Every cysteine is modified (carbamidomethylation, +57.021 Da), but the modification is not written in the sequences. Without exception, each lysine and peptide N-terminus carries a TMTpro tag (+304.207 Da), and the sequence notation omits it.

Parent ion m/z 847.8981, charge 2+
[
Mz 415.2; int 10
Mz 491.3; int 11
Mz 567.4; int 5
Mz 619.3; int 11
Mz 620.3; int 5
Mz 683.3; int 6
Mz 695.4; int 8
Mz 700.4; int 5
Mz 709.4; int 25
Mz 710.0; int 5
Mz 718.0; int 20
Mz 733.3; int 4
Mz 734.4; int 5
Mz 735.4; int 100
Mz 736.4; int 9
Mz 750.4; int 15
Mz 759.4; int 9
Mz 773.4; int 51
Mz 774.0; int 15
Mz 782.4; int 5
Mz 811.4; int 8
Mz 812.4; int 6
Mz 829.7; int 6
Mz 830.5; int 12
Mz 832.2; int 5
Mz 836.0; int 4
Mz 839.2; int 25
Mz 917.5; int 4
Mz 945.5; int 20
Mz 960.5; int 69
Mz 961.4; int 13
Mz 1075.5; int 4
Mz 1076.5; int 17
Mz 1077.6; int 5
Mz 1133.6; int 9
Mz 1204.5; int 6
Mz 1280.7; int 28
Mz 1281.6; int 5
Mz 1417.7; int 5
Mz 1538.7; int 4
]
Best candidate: ADEDPIMGFHQM (99%)
Chemical formula: C67[13C]7H112N16[15N]2O23S2; Error: +3.1 ppm; Bond coverage: 9 of 11; Measured neutral mass: 1693.782 Da; Termini: one end was not made by the enzyme; Stretches of unproven order: A1-D2, P5-I6
Peak assignments: 735.4 b4+; 960.5 y8+; 773.4 b11++; 1280.7 b9+; 709.4 b10++; 839.2 parent-H2O++; 945.5 b6+; 1076.5 b7+; 750.4 y6+; 961.4 y8+ 13C; 619.3 y5+; 491.3 b2+; 415.2 y3+; 1133.6 b8+; 736.4 b4+ 13C; 1204.5 y10+; 620.3 b3+; 1077.6 b7+ 13C; 1281.6 b9+ 13C; 1417.7 b10+; 733.3 y6-NH3+; 917.5 a6+; 1075.5 y9+

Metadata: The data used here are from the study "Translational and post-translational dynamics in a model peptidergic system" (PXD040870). Sample source (organism): Rattus norvegicus. Experimental condition: strain: Sprague Dawley; material: supraoptic nucleus (neuronal cell bodies); group: treatments mixed within TMT plex: control and 48 h water deprivation; fraction: 13. Enzyme: trypsin. The fragmentation method was CID, and the measurements were made on Orbitrap Fusion Lumos. Fragment masses are of low resolution, good to about 0.5 m/z.